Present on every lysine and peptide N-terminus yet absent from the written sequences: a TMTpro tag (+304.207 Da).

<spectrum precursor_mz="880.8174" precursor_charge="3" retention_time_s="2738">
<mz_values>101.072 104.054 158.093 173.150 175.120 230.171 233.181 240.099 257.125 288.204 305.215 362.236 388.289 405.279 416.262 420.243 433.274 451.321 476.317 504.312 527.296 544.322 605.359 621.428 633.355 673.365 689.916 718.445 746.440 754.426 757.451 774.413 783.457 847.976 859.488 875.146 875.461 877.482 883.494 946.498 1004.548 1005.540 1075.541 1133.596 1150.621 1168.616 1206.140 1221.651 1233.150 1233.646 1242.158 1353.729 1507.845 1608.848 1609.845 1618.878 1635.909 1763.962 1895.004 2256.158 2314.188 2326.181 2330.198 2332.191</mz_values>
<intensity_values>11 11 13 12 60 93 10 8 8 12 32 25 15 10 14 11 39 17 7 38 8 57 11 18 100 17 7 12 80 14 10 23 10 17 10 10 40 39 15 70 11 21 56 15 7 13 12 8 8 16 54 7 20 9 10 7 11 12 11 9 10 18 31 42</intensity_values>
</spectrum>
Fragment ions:
* 175.12 = y1 +R
* 288.20 = y2 +L
* 416.26 = y3 +Q
* 544.32 = y4 +Q
* 673.37 = y5 +E
* 774.41 = y6 +T
* 875.46 = y7 +T
* 946.50 = y8 +A
* 1075.54 = y9 +E
* 1507.85 = y10 +K
* 754.43 = y10++
* 1635.91 = y11 +Q
* 1763.96 = y12 +Q
* 1895.00 = y13 +M
* 1004.55 = y14++ +L
* 362.24 = b1 +G
* 433.27 = b2 +A
* 504.31 = b3 +A
* 633.36 = b4 +E
* 746.44 = b5 +L
* 877.48 = b6 +M
* 1005.54 = b7 +Q
* 1133.60 = b8 +Q
* 783.46 = b9++ +K
* 847.98 = b10++ +E
* 883.49 = b11++ +A
* 158.09 = y1-NH3
* 527.30 = y4-NH3
* 1618.88 = y11-NH3
* 1168.62 = b16-NH3++
* 405.28 = a2
* 476.32 = a3
* 605.36 = a4
* 718.45 = a5
* 875.15 = prec-NH3+++
* 257.13 = int. QQ
* 101.07 = Imm-Q
* 104.05 = Imm-M
* 305.22 = intact tag
Possible identities:
1) GAAELMQQKEATTEQQLR [99%]
Modifications: only the fixed ones
Elemental formula: C99[13C]14H192N28[15N]4O37S
Mass error: +4.0 ppm
Share of listed intensity explained: 68%
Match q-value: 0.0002
From protein: Betaine--homocysteine S-methyltransferase 1 (Bhmt, O35490)
Position in protein: 378-395

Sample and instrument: Taxonomy: Mus musculus. Sample conditions: run type: fraction series; material: liver; fraction: 40. Digestion: trypsin. Fragment spectra were generated by HCD and measured on Orbitrap Exploris 480.